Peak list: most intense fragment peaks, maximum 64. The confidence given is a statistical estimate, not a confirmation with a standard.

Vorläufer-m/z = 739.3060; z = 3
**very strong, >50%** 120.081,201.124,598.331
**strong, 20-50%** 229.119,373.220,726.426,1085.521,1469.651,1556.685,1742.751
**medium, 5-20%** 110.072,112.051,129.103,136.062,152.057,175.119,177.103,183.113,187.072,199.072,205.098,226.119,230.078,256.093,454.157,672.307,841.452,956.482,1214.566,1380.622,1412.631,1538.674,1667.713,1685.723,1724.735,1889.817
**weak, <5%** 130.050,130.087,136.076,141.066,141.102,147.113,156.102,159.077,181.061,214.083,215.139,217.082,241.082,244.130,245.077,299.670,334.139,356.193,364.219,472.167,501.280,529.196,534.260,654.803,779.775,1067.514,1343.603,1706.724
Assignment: DLFGESGS(ph)EEEDDKPQPTR [0.75]; DLFGES(ph)GSEEEDDKPQPTR [0.25]
The fragments leave the site open.
Source protein: RNA polymerase-associated protein LEO1 (A0A913Y195)
Residues: 30-48
Taxon: Exaiptasia diaphana
Fragment annotation for the leading candidate: 175.119 y1 | 373.220 y3 | 501.280 y4 | 598.331 y5 | 299.670 y5(2+) | 726.426 y6 | 841.452 y7 | 956.482 y8 | 1085.521 y9 | 1214.566 y10 | 1343.603 y11 | 672.307 y11(2+) | 229.119 b2 | 356.193 y3-NH3 | 1067.514 y9-H2O | 534.260 y9-H2O(2+) | 1412.631 y12-H3PO4 | 1469.651 y13-H3PO4 | 1556.685 y14-H3PO4 | 1685.723 y15-H3PO4 | 1742.751 y16-H3PO4 | 1889.817 y17-H3PO4 | 201.124 a2 | 159.077 internal GE-CO | 177.103 internal FG-CO | 187.072 internal GE | 199.072 internal ES-H2O | 205.098 internal FG | 217.082 internal ES | 226.119 internal PQ | 244.130 internal DK | 245.077 internal ED | 334.139 internal FGE | 120.081 Imm-F

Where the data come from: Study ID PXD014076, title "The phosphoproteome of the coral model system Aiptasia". Organism of origin: Exaiptasia diaphana. Experimental condition: material: whole anemones; extract: TiO2 phosphopeptide enrichment after high pH fractionation. The protease used was trypsin. Peaks come from MaxQuant's processed lists, in which most multiply charged fragments are given as 1+.